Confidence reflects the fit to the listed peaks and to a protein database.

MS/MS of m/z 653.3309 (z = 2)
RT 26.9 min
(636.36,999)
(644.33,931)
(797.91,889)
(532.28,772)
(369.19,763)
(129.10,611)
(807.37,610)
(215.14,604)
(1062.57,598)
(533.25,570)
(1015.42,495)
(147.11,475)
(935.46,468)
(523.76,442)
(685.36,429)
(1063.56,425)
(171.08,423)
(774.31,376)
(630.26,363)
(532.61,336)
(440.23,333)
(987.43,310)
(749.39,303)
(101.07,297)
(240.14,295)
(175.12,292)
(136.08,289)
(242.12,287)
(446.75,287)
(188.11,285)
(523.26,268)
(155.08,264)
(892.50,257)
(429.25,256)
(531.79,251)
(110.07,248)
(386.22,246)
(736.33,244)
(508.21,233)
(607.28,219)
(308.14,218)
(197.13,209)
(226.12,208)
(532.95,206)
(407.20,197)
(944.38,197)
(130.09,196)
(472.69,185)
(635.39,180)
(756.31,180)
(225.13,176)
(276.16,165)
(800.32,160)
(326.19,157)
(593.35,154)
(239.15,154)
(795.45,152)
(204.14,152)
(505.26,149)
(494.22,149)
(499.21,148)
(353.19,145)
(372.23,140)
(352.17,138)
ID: EIQKAEAEMEK - 99%
Mods: none | Calculated mass: 1304.6282 Da | Precursor error: +14.6 ppm | Share of listed intensity explained: 29% | Bond coverage: 7 of 10 | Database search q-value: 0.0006 | Source protein: DNA topoisomerase 1 (topA, A0A1D2KVS2) | Location: 557-567 | Organism: Brochothrix thermosphacta | Neutral mass: 1304.647 Da | Order not fixed by the main ion series: E1-Q3, A7-E8
What each peak is: 644.33: precursor-H2O++, 129.10: y1-H2O+, 807.37: y7+, 215.14: a2+, 147.11: y1+, 935.46: y8+, 523.76: y9-NH3++, 101.07: Imm-Q, 523.26: y9-H2O++, 736.33: y6+, 607.28: y5+, 407.20: y3+, 130.09: y1-NH3+, 225.13: b2-H2O+, 276.16: y2+, 353.19: b3-H2O+

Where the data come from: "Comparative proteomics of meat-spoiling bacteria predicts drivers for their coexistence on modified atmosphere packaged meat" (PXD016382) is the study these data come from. Recorded for this sample: material: bacterial cells; medium: meat simulation medium; time: exponential growth phase. enzyme=trypsin. Precursors were fragmented using HCD; instrument: Q Exactive HF-X.